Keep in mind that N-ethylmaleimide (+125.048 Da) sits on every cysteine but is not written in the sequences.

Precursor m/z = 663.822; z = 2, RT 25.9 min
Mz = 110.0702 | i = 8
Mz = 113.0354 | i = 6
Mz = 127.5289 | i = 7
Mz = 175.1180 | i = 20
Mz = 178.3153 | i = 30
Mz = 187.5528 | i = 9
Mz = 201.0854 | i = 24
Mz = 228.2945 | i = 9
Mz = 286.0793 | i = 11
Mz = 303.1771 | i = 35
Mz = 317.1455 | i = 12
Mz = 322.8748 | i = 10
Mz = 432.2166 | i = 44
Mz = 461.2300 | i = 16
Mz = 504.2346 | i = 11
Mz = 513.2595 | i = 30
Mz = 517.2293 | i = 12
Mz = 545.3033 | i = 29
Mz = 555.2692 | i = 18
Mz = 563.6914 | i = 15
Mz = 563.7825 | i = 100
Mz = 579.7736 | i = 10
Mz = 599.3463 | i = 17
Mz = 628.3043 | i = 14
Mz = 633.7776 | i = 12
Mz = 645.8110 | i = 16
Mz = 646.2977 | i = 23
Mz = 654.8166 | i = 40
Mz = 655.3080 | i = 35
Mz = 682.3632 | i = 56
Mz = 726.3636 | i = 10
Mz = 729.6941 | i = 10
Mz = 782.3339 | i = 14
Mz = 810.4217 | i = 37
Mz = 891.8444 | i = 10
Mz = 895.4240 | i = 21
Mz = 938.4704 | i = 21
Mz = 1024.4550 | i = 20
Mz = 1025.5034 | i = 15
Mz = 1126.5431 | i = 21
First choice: AETSQQHLEQR
Confidence in the match: 0.99
Mods: none; Chemical formula: C53H87N19O21; Calculated mass: 1325.6324 Da; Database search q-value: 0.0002; Termini: one end was not made by the enzyme; Order not shown by the fragments: none
Identified fragments:
Mz = 110.0702 | i = 8 | id = immonium H
Mz = 113.0354 | i = 6 | id = none
Mz = 127.5289 | i = 7 | id = none
Mz = 175.1180 | i = 20 | id = y1
Mz = 178.3153 | i = 30 | id = none
Mz = 187.5528 | i = 9 | id = none
Mz = 201.0854 | i = 24 | id = b2
Mz = 228.2945 | i = 9 | id = none
Mz = 286.0793 | i = 11 | id = none
Mz = 303.1771 | i = 35 | id = y2
Mz = 317.1455 | i = 12 | id = int TSQ
Mz = 322.8748 | i = 10 | id = none
Mz = 432.2166 | i = 44 | id = y3
Mz = 461.2300 | i = 16 | id = y7-NH3++
Mz = 504.2346 | i = 11 | id = b9-NH3++
Mz = 513.2595 | i = 30 | id = y8++
Mz = 517.2293 | i = 12 | id = b5
Mz = 545.3033 | i = 29 | id = y4
Mz = 555.2692 | i = 18 | id = y9-NH3++
Mz = 563.6914 | i = 15 | id = none
Mz = 563.7825 | i = 100 | id = y9++
Mz = 579.7736 | i = 10 | id = none
Mz = 599.3463 | i = 17 | id = none
Mz = 628.3043 | i = 14 | id = y10++
Mz = 633.7776 | i = 12 | id = none
Mz = 645.8110 | i = 16 | id = none
Mz = 646.2977 | i = 23 | id = none
Mz = 654.8166 | i = 40 | id = precursor-H2O++
Mz = 655.3080 | i = 35 | id = precursor-NH3++
Mz = 682.3632 | i = 56 | id = y5
Mz = 726.3636 | i = 10 | id = none
Mz = 729.6941 | i = 10 | id = none
Mz = 782.3339 | i = 14 | id = b7
Mz = 810.4217 | i = 37 | id = y6
Mz = 891.8444 | i = 10 | id = none
Mz = 895.4240 | i = 21 | id = b8
Mz = 938.4704 | i = 21 | id = y7
Mz = 1024.4550 | i = 20 | id = b9
Mz = 1025.5034 | i = 15 | id = y8
Mz = 1126.5431 | i = 21 | id = y9

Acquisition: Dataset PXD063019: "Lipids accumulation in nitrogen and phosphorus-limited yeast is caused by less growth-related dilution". The study covers Yarrowia lipolytica and Rhodotorula toruloides. Digestion protease: trypsin. Frag. method: HCD.